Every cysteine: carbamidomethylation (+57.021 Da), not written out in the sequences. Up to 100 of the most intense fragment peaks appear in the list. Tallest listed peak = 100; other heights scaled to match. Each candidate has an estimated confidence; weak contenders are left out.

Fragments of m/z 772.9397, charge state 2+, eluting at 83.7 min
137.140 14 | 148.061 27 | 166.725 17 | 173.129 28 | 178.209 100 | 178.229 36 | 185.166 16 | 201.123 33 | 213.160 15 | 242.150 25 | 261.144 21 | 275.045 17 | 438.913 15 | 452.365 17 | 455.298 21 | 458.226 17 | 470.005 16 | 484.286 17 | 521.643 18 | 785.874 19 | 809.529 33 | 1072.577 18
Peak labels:
148.061  y1
261.144  y2
213.160  b2
455.298  b3
809.529  b6
458.226  y4-H2O
1072.577  y9-H2O
185.166  a2
484.286  internal LK(gg)Q
Sequence: VLK(gg)QLLM(ox)LQSLE - 90%
Modified residues: a diglycine remnant of ubiquitin on K3 and oxidation on M7
Precursor mass error: +0.3 ppm
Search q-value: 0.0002
Source protein: AP-2 complex subunit sigma (AP2S1, P53680)
Protein positions: 131-142
Measured neutral mass: 1543.865 Da

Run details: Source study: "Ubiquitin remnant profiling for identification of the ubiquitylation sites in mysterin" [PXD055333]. The analysed material came from Homo sapiens. Sample details: strain: HEK293T; material: cells; genotype: mysterin RING finger and ATPase mutant (H4014N/K2426A/K2775A) overexpression; extract: K-ε-GG ubiquitin remnant peptide enrichment. The protease here was trypsin. Instrument and fragmentation method: Orbitrap Fusion Lumos, HCD.